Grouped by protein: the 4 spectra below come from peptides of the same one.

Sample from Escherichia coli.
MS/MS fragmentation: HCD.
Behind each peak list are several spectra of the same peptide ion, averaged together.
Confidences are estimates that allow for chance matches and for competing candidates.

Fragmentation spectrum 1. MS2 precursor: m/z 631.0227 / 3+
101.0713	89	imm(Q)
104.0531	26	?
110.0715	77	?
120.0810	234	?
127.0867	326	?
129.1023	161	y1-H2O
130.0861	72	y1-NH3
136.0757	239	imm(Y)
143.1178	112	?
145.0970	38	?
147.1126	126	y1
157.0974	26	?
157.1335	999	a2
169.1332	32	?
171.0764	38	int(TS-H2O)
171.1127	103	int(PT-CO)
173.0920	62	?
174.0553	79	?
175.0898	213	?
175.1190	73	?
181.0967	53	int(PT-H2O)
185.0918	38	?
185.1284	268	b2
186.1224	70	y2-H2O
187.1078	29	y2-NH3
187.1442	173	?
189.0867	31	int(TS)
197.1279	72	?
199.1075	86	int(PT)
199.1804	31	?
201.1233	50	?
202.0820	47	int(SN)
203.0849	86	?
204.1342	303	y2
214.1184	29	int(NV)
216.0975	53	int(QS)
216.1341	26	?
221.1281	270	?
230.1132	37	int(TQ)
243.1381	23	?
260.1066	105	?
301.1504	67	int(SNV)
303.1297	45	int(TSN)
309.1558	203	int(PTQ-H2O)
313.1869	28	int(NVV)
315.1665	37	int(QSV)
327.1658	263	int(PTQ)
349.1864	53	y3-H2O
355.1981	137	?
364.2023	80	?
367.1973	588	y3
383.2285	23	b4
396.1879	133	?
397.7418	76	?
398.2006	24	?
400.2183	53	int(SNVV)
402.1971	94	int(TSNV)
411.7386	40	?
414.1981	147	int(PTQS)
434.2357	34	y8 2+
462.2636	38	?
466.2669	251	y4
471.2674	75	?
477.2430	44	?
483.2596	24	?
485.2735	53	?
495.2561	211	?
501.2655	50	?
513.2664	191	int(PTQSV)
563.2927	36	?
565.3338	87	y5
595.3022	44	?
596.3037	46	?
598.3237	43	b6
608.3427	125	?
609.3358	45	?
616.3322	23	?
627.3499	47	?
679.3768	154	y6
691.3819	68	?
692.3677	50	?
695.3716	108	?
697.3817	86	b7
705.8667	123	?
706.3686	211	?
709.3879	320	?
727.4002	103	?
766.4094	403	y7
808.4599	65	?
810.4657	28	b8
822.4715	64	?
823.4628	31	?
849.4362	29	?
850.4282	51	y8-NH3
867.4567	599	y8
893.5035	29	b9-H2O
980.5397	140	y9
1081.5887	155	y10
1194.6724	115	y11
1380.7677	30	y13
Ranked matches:
1. AIPTQSVLTITSNVVYGK (confidence 99%)

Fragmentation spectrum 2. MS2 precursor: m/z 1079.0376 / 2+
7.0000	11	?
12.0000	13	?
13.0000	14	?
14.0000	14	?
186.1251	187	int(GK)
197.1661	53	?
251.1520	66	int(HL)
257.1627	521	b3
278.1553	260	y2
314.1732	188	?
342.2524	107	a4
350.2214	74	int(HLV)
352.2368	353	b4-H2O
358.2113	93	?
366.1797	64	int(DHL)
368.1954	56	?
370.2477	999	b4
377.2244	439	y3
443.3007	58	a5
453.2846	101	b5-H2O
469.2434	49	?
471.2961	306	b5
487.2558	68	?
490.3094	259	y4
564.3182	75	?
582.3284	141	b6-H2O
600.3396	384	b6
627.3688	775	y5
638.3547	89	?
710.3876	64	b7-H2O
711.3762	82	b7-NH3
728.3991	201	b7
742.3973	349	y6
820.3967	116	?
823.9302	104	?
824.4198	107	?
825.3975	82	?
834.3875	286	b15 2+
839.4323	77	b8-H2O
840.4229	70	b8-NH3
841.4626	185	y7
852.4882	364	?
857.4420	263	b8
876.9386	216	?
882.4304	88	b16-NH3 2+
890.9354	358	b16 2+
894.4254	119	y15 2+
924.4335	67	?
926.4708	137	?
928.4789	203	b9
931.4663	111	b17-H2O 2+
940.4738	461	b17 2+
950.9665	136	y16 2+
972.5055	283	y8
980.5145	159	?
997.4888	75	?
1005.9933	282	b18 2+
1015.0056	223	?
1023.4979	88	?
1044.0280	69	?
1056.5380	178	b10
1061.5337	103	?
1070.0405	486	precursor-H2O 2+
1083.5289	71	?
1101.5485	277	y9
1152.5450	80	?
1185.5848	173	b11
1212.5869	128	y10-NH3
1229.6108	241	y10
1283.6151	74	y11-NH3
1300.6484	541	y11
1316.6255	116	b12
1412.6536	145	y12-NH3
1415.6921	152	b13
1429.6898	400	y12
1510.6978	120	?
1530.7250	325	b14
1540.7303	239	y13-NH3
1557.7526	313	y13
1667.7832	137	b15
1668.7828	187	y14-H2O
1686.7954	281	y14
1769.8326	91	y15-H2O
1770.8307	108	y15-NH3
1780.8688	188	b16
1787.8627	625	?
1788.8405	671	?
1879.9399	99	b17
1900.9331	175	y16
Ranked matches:
1. AGKITEQEAQEMVDHLVMK (confidence 99%)

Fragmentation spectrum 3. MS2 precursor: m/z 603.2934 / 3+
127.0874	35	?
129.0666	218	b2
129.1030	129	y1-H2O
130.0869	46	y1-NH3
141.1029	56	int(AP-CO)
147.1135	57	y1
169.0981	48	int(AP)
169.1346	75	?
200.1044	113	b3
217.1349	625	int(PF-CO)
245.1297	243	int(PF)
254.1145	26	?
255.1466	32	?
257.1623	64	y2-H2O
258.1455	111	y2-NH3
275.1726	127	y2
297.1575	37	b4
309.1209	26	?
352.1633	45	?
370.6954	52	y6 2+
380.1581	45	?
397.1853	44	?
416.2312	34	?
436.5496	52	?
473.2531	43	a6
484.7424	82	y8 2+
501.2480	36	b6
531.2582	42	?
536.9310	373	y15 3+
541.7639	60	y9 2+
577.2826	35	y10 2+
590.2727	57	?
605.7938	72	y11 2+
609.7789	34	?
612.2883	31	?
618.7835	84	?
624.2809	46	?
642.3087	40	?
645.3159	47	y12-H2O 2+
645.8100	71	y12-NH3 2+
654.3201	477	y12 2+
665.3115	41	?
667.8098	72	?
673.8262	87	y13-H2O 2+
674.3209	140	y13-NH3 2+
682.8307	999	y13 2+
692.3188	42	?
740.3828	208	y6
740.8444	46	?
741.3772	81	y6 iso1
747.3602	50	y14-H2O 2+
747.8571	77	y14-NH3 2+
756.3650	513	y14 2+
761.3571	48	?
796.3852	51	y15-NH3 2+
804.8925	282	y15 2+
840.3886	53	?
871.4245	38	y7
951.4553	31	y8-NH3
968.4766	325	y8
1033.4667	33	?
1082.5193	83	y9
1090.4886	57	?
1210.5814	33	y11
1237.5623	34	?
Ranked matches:
1. AGAPFGPGANPMHGRDQK (confidence 99%)

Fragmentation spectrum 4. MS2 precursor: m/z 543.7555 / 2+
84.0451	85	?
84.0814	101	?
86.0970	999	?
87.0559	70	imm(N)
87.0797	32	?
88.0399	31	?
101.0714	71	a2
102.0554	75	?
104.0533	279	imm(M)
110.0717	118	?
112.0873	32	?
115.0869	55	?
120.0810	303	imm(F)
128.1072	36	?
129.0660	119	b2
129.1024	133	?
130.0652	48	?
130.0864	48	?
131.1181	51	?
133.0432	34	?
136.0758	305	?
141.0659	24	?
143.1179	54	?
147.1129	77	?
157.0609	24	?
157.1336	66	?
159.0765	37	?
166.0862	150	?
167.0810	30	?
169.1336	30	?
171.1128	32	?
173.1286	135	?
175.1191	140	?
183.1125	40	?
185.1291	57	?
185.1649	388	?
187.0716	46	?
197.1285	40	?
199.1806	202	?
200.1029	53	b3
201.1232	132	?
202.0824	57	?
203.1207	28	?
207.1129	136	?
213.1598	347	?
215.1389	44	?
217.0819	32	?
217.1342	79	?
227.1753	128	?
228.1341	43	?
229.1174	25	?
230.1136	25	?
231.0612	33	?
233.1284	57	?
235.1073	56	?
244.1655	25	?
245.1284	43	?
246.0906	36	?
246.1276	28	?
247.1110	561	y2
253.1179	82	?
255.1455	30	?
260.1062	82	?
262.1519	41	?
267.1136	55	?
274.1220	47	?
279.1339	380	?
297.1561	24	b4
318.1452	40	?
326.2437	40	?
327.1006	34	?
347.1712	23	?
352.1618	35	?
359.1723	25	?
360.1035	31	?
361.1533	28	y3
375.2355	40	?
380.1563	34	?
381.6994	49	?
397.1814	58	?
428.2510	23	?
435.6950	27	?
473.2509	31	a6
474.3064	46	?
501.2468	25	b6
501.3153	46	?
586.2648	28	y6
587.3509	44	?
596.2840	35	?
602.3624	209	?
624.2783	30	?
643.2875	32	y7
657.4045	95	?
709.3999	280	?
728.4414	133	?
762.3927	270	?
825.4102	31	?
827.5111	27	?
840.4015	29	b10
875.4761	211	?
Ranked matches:
1. AGAPFGPGANPM (confidence 99%)

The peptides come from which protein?
Formate acetyltransferase 1 (pflB, P09373).

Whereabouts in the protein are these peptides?
AGKITEQEAQEMVDHLVMK (294-312), AIPTQSVLTITSNVVYGK (598-615), AGAPFGPGANPM (626-637), AGAPFGPGANPMHGRDQK (626-643).

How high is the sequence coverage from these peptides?
Coverage 7% (55/760 residues).